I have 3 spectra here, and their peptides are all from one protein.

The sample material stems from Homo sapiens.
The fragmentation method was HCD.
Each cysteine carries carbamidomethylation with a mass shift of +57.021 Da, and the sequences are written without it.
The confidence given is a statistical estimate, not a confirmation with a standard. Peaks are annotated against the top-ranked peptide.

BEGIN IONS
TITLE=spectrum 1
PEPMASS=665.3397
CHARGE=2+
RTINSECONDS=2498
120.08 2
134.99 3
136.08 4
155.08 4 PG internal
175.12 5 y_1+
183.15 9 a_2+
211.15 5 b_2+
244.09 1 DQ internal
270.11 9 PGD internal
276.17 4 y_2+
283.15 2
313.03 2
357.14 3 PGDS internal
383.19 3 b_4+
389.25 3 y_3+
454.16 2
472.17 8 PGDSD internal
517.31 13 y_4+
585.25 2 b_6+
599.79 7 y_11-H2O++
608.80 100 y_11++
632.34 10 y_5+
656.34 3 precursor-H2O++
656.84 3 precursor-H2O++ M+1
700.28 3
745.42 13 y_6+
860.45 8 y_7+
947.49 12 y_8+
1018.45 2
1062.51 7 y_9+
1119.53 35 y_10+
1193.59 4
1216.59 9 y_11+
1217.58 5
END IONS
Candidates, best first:
1. LPGDSDLDQLTR (99%)

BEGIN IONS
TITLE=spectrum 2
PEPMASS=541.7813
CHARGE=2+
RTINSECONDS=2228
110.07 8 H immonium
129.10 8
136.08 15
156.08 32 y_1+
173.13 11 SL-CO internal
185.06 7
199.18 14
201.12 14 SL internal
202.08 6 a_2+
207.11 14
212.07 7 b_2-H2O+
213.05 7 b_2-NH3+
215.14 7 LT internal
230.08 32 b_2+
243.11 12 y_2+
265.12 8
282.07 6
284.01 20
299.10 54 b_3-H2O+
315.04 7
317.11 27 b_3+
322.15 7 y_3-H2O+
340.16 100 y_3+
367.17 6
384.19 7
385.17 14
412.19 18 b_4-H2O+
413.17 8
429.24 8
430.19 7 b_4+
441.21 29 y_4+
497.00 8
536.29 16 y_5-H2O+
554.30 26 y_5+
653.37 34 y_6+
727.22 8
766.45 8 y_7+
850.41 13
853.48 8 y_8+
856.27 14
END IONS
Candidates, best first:
1. DNSLVLTPSH (99%)

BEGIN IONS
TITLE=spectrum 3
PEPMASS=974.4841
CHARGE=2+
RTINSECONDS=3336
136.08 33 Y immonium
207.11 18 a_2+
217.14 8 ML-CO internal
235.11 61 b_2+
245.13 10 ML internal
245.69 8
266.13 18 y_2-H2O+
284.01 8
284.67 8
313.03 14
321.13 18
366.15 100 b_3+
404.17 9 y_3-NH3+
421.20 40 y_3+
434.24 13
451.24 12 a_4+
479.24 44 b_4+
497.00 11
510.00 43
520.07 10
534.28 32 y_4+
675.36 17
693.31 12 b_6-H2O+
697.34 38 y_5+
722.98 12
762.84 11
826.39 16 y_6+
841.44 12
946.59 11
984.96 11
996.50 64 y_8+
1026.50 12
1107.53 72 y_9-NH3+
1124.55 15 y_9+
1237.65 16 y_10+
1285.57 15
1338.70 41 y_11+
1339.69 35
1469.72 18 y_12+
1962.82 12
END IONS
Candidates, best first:
1. AYMLMTLQGLEYLHQH (99%)

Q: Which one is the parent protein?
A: Cyclin-dependent kinase 7 (CDK7, P50613).

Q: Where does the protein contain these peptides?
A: DNSLVLTPSH (104-113), AYMLMTLQGLEYLHQH (116-131), LPGDSDLDQLTR (213-224).

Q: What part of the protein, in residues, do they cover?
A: Covered: 38 of 346 residues = 11%.